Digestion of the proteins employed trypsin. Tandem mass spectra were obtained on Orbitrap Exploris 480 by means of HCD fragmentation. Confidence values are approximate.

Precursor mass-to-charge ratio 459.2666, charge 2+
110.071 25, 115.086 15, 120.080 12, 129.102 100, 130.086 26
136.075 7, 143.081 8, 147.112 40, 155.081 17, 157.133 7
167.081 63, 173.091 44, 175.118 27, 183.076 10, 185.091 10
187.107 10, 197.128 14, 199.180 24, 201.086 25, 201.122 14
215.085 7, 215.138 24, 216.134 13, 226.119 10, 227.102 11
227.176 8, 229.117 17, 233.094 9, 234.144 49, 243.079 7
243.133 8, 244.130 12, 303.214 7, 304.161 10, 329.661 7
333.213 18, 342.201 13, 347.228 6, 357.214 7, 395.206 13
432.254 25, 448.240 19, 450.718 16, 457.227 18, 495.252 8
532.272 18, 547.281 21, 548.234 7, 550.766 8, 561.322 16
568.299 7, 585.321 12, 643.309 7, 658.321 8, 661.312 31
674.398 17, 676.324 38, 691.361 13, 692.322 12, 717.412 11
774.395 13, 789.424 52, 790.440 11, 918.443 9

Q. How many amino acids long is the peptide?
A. It has 8 residues.

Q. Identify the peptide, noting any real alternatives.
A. KDIIDVSK
Certainty: 99%
Alternative assignments: nothing close

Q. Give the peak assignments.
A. {"y1-H2O": 129.102, "y1-NH3": 130.086, "y1": 147.112, "a2": 216.134, "b2-H2O": 226.119, "b2-NH3": 227.102, "y2": 234.144, "b2": 244.130, "y3": 333.213, "int DII": 342.201, "b3": 357.214, "y4": 448.240, "int DIID": 457.227, "y5": 561.322, "b5-NH3": 568.299, "b5": 585.321, "y6": 674.398, "y7": 789.424}

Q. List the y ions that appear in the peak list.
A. y1, y2, y3, y4, y5, y6 and y7.

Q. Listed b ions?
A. b2, b3 and b5.

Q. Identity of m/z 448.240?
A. m/z 448.240 is y4: the last 4 residues (DVSK), charge 1+.

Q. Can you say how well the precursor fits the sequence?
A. The calculated m/z is 459.2687, so the error is -4.7 ppm.